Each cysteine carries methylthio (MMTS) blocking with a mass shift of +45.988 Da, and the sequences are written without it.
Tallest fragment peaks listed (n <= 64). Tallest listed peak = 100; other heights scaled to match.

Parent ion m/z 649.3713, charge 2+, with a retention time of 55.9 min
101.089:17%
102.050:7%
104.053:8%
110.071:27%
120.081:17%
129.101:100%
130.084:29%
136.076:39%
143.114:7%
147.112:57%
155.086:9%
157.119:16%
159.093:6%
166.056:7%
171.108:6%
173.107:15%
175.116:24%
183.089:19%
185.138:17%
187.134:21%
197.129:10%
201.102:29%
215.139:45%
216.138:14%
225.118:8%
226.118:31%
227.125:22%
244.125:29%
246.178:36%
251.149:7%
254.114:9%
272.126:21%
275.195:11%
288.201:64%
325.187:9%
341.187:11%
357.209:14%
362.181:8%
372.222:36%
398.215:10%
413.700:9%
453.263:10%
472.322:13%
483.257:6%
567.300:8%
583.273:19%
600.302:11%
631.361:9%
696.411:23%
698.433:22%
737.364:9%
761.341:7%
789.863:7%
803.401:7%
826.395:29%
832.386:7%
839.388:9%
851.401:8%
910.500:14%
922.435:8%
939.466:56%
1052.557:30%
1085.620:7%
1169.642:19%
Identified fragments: 129.101 y1-H2O, 147.112 y1, 939.466 b8, 246.178 y2, 226.118 b2-H2O, 1052.557 b9, 244.125 b2, 130.084 y1-NH3, 826.395 b7, 698.433 y6, 583.273 b5-NH3, 1169.642 y10, 216.138 a2, 357.209 b3, 600.302 b5, 413.700 b7 2+, 567.300 b10-H2O 2+, 922.435 b8-NH3
Best hit: KDIENPEIIVK (confidence 0.99)
Elemental formula: C58H100N14O19; Theoretical neutral mass: 1296.7289 Da; Precursor mass error: -0.7 ppm; Share of listed intensity explained: 43%; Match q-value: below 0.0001; Protein: Pyridoxal kinase (PDXK, A0A8V0YBU4); Species: Gallus gallus

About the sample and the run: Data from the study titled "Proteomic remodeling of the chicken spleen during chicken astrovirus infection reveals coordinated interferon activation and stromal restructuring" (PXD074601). Taxonomy: Gallus gallus. Sample conditions: strain: specific-pathogen-free White Leghorn; material: spleen; time: 4 days post-infection. Proteolytic enzyme: trypsin. Instrument for these spectra: Q Exactive.